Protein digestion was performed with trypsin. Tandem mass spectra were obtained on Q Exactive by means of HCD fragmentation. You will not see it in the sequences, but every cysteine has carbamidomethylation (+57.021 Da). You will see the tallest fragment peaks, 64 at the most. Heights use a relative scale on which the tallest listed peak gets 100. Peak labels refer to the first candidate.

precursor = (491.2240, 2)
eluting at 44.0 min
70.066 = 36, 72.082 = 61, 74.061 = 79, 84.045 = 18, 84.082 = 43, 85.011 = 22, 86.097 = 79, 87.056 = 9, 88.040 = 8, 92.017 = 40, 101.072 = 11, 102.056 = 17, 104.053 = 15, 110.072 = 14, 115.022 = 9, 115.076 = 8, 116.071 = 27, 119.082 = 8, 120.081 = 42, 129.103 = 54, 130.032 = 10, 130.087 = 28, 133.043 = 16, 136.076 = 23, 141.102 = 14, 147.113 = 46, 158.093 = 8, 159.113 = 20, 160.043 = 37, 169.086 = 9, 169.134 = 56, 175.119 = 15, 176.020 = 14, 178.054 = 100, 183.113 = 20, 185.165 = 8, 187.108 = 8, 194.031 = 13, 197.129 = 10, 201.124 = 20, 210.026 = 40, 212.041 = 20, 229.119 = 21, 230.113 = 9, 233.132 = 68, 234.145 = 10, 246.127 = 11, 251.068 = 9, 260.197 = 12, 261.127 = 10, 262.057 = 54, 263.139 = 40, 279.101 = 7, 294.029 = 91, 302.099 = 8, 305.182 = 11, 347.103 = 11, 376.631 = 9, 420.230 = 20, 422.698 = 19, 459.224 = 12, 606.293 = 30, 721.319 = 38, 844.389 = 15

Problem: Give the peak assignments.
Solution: 147.113 y1 | 260.197 y2 | 420.230 y3 | 606.293 y5 | 721.319 y6 | 261.127 b2 | 129.103 y1-18 | 130.087 y1-17 | 197.129 b2-64 | 233.132 a2 | 459.224 prec-64^2 | 302.099 internal-DGE | 347.103 internal-GEC | 84.045 immonium E-18 | 84.082 immonium K-17 | 86.097 immonium L/I | 88.040 immonium D | 102.056 immonium E | 104.053 immonium M | 133.043 immonium C(cam)

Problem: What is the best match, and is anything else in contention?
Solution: M(+15.99)LDGECLK (confidence 99%)